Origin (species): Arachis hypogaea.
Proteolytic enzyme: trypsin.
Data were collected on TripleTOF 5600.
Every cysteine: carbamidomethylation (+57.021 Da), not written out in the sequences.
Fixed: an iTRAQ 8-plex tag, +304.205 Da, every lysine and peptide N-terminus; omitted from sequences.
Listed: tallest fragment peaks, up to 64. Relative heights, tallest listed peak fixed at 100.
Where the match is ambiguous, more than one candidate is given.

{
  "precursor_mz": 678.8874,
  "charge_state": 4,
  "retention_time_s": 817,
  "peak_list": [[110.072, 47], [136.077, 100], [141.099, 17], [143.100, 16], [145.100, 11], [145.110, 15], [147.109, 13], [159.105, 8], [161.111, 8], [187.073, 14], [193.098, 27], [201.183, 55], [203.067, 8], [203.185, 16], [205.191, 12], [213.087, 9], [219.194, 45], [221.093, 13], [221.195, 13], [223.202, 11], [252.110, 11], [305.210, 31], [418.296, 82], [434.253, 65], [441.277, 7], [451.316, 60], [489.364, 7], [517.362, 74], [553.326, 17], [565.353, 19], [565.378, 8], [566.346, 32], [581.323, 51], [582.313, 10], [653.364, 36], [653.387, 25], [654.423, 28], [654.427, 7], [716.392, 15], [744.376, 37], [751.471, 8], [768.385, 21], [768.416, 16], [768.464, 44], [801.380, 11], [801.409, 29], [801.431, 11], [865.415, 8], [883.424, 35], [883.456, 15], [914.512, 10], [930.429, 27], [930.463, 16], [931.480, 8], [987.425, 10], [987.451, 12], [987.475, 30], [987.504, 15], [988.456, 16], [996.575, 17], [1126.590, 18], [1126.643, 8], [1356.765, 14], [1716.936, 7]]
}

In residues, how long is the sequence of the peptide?
Residues: 16.

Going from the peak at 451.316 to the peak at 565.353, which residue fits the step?
It works out to 114.037, which fits asparagine (N) (residue mass 114.043).

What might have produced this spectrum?
LVHNIDASKPDYSVNK 0.99

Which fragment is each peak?
110.072	imm. H
136.077	imm. Y
305.210	intact tag
418.296	b1
441.277	b5 2+
451.316	y1
489.364	a2
517.362	b2
565.353	y2
654.423	b3
768.464	b4
914.512	y5
996.575	b6
1126.590	y7
1356.765	parent 2+

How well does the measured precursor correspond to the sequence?
The calculated value is m/z 678.8916, and the resulting error is -6.2 ppm.

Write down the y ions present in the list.
y1, y2, y5 and y7.

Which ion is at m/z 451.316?
The signal at m/z 451.316 is annotated y1: the last residue (K), charge 1+.